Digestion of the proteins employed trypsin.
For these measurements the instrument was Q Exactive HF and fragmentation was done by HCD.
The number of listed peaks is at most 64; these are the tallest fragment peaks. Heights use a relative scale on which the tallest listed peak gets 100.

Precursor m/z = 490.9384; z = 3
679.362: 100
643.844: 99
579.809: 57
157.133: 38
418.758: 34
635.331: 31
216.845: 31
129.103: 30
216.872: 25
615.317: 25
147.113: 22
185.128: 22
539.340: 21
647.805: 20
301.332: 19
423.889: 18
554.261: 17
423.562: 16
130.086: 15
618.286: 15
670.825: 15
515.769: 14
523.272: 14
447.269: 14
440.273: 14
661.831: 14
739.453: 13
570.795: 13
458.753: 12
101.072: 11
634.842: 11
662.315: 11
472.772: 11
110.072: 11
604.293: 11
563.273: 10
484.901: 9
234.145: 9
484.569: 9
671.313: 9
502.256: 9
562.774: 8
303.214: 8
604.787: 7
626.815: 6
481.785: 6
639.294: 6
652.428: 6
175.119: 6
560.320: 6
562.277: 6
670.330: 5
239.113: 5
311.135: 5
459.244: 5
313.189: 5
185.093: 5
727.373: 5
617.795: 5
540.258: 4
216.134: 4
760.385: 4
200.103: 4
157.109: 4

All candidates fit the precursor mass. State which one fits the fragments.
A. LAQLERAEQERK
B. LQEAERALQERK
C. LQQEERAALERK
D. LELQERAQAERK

A

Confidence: secure, 99%
Matched peaks: 679.36 -> y11^2+, 643.84 -> y10^2+, 579.81 -> y9^2+, 157.13 -> a2, 635.33 -> y10-NH3^2+, 129.10 -> y1-H2O, 147.11 -> y1, 185.13 -> b2, 130.09 -> y1-NH3, 523.27 -> y8^2+, 458.75 -> y7^2+, 101.07 -> immonium Q, 634.84 -> y10-H2O^2+, 303.21 -> y2, 560.32 -> y4, 313.19 -> b3, 760.39 -> y6, 200.10 -> int. AQ